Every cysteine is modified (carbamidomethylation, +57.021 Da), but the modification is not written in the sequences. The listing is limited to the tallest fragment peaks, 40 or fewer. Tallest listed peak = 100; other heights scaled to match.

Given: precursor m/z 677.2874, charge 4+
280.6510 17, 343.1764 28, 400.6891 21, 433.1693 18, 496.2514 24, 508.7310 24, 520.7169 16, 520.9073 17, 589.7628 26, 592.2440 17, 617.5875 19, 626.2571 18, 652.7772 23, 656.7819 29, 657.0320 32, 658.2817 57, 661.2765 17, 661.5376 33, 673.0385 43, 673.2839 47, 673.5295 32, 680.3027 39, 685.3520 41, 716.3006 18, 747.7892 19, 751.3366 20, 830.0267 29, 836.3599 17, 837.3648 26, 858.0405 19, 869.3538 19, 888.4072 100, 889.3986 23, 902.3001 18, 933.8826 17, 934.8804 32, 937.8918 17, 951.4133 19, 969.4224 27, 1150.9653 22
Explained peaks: 673.2839 = precursor-NH3(4+) isotope, 673.0385 = precursor-NH3(4+), 685.3520 = y5, 680.3027 = b7-H2O, 673.5295 = precursor-NH3(4+) 2nd isotope, 343.1764 = y5(2+), 969.4224 = b10, 508.7310 = y8(2+), 496.2514 = b5, 400.6891 = y6(2+), 751.3366 = b8-H2O, 951.4133 = b10-H2O, 747.7892 = y12(2+), 869.3538 = y14(2+), 933.8826 = y15(2+)
Proposed peptide: HSLASDSAAEDKDSM(ox)ETDDCPRPR
Posterior probability: 0.90
Mods: oxidation on M15 | Formula: C105H168N34O46S2 | Theoretical neutral mass: 2705.1293 Da | Precursor mass error: -3.3 ppm | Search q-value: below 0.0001 | Protein match: Nucleoporin NUP188 (Nup188, Q6ZQH8) | Location: 1251-1274 | Observed mass: 2705.120 Da | Stretches of unproven order: H1-S5, D6-A9, D11-K12, D13-E16, T17-D18, C20-R24

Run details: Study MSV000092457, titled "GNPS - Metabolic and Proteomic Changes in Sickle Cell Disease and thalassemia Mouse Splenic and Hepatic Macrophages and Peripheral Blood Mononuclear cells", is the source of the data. The sample was taken from Mus musculus. The study asks how macrophage metabolism and proteome are reprogrammed in two mouse models of beta-globin disorders: Berkeley sickle cell mice (Berk-ss) and beta-thalassemia mice (Hbbth3/+). Both are compared with background C57BL6/J mice. Spleen macrophages, liver macrophages and peripheral blood mononuclear cells were profiled by metabolomics and proteomics. Sample details: material: spleen macrophages; health: beta-thalassemia; genotype: Hbbth3/+ (heterozygous beta1/beta2 globin deletion). For digestion, trypsin was used. Instrument | timsTOF Pro 2.